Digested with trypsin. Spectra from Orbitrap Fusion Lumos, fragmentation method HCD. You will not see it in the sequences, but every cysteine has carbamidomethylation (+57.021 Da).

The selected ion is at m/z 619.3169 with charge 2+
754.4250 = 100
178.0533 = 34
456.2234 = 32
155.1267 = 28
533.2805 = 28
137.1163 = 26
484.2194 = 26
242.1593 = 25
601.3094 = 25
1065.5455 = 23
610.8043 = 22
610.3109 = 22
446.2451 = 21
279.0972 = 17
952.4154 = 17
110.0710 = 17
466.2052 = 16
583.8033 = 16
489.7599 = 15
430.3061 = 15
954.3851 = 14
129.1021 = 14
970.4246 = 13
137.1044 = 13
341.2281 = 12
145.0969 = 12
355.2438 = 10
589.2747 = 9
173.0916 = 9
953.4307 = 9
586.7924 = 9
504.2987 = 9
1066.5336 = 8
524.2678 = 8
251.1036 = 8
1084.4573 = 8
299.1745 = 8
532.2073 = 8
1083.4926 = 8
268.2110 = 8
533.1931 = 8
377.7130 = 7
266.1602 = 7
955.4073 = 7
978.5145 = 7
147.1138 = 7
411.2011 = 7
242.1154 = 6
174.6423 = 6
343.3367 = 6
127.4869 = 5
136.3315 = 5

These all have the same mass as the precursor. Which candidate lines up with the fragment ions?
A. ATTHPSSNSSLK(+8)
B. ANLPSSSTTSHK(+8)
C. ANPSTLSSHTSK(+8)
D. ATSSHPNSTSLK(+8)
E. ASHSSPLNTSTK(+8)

D
b and y ions with a match: 10 for A, 4 for B, 4 for C, 15 for D and 3 for E.

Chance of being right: 99%
Labelled peaks:
110.0710,imm H
137.1163,y(1)-H2O
145.0969,a(2)
155.1267,y(1)
173.0916,b(2)
242.1154,b(3)-H2O
268.2110,y(2)
355.2438,y(3)
377.7130,y(7) 2+
446.2451,y(8) 2+
456.2234,a(5)
466.2052,b(5)-H2O
484.2194,b(5)
489.7599,y(9) 2+
524.2678,y(10)-H2O 2+
533.2805,y(10) 2+
583.8033,y(11) 2+
610.3109,precursor-H2O 2+
610.8043,precursor-NH3 2+
754.4250,y(7)
952.4154,b(10)-H2O
970.4246,b(10)
978.5145,y(9)
1065.5455,y(10)
1083.4926,b(11)